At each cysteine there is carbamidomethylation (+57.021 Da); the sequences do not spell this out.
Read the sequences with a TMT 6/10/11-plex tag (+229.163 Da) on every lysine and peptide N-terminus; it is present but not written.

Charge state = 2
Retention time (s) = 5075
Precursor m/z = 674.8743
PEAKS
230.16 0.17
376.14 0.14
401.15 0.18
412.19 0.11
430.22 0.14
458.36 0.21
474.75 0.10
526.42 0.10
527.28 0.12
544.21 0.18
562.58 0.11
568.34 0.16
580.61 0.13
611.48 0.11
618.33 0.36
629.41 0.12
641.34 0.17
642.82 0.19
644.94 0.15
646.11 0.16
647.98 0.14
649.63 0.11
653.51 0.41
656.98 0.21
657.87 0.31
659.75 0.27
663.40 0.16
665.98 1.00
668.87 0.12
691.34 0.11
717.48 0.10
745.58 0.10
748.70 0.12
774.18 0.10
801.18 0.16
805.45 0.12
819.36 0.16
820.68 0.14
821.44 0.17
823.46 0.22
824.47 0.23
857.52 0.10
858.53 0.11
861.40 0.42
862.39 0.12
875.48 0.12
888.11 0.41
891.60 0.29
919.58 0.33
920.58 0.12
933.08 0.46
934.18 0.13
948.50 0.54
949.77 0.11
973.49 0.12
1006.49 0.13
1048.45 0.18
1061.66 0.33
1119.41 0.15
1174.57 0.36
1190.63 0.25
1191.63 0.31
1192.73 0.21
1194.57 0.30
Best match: AENFQELLR
How sure: near certain
Modified residues: only the fixed ones; Formula: C57[13C]4H98N15[15N]O18; Calculated monoisotopic mass: 1347.7350 Da; Precursor error: -0.7 ppm; Share of listed intensity explained: 32%; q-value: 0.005; Protein: Structure-specific endonuclease subunit SLX4 (SLX4, Q8IY92); Protein positions: 812-820; Organism: Homo sapiens; Measured neutral mass: 1347.734 Da; Residues the ladder does not order: none
Fragment assignments: 665.98 (p-H2O²⁺), 948.50 (b6), 1174.57 (b8), 1061.66 (b7), 919.58 (y7), 401.15 (y3), 544.21 (b3), 1048.45 (y8), 641.34 (y5-NH3), 819.36 (b5), 430.22 (b2), 920.58 (y7 M+1), 527.28 (b3-NH3), 805.45 (y6), 412.19 (b2-H2O), 691.34 (b4)

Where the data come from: Species: Homo sapiens. Digestion protease: trypsin. Mass spectrometer: Orbitrap Fusion Lumos. Fragmentation method: CID. Low-resolution MS/MS; allow 0.5 m/z on fragment masses.